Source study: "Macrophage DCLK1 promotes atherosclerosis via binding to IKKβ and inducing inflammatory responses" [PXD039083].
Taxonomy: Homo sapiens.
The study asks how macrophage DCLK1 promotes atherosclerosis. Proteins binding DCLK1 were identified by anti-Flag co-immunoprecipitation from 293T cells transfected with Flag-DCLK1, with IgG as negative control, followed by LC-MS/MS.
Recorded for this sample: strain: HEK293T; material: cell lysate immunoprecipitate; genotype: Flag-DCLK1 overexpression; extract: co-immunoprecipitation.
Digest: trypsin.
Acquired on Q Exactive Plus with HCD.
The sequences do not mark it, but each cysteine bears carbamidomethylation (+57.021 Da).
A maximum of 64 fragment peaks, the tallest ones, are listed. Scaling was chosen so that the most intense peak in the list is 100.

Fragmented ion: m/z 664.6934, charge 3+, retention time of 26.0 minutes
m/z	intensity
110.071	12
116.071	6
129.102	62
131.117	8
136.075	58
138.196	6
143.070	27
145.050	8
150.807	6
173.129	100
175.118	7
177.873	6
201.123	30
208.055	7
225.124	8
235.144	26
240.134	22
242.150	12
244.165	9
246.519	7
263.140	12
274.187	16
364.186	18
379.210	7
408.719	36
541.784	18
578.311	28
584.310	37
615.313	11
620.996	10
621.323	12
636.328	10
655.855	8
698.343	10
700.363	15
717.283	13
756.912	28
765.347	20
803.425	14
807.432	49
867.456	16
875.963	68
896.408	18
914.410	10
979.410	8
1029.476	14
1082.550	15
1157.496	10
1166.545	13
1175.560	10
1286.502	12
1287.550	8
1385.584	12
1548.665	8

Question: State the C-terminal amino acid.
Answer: Arginine, symbol R.

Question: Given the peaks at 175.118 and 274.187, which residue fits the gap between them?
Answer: The gap equals 99.069 and corresponds to valine (V), which has a residue mass of 99.068.

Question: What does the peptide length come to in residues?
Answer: Length: 16 residues.

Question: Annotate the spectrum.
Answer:
mz,ion
175.118,y1
274.187,y2
408.719,y6^2
636.328,y10^2
700.363,y11^2
756.912,y12^2
807.432,y13^2
875.963,y14^2
584.310,y14^3
242.150,b2
379.210,b3
867.456,y14-17^2
225.124,b2-17
110.071,imm(H)

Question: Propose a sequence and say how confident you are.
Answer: LQHTLQQVLDQREEVR (very strong)